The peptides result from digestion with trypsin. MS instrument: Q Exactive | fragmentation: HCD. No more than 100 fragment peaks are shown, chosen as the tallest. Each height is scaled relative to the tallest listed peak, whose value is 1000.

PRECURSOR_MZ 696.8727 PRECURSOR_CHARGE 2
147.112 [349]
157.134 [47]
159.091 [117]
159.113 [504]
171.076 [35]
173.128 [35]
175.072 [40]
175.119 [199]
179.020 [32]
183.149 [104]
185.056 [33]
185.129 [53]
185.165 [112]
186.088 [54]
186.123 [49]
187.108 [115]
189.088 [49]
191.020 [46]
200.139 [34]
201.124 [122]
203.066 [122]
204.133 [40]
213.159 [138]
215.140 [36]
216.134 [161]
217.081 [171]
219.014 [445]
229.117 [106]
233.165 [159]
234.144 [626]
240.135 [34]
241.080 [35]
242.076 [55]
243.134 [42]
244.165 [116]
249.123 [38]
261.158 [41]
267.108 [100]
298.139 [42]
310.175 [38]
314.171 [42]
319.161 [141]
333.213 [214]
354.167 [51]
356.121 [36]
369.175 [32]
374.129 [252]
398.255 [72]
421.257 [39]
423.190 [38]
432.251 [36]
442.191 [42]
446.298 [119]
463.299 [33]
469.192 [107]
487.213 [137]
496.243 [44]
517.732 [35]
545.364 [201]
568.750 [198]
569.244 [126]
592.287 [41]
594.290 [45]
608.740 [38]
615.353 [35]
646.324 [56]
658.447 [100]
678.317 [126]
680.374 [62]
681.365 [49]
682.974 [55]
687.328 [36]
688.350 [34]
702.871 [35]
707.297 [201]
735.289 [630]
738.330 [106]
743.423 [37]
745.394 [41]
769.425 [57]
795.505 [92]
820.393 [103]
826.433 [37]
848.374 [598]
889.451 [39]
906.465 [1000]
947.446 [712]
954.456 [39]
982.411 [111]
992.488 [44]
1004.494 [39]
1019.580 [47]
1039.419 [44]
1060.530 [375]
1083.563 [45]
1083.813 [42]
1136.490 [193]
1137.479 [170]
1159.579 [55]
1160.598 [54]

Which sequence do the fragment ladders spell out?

The neutral mass is 1391.731 Da for the 2+ precursor at m/z 696.8727.

y series, C-terminal residue first, counted from water plus a proton (19.018):
y1 147.112: +128.094 = K
y2 234.144: +87.032 = S
y3 333.213: +99.069 = V
y4 446.298: +113.085 = L/I
y5 545.364: +99.066 = V
y6 658.447: +113.083 = L/I
y7 795.505: +137.058 = H
Step from the final y ion to the whole peptide (MH+): 597.23 = a gap, not read here

Beginning at a proton (1.007), read the b ions from the N-terminus:
b2 241.080: +240.073 = possibly C + H
b3 354.167: +113.087 = L/I
b4 469.192: +115.025 = D
b6 735.289: +266.097 = possibly E + H
b7 848.374: +113.085 = L/I
b8 947.446: +99.072 = V
b9 1060.530: +113.084 = L/I
b10 1159.579: +99.049 = V
From the last b ion up to MH+ less water: 215.15 = a gap, not read here

Given the precursor mass, the b ion at 469.192 and the y ion at 795.505 break bonds that are 129.05 apart: E

These steps get as far as <gap 240.073>LDEHLVLVSK, leaving the gaps open. L is written for L/I.

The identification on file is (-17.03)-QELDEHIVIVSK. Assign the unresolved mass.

240.073 Da is (-17.03)-QE, whose residues add up to 240.075.
Whole peptide: calculated 1391.730 Da, measured 1391.731.

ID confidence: 99%
Peak labels:
b8: 947.446
b6: 735.289
y2: 234.144
b7: 848.374
b9: 1060.530
y1: 147.112
y3: 333.213
a6: 707.297
y5: 545.364
y2-H2O: 216.134
y4: 446.298
b4: 469.192
y6: 658.447
y7: 795.505
y7(2+): 398.255
b10: 1159.579
b3: 354.167
b2: 241.080
precursor-NH3(2+): 688.350
internal HIVI: 463.299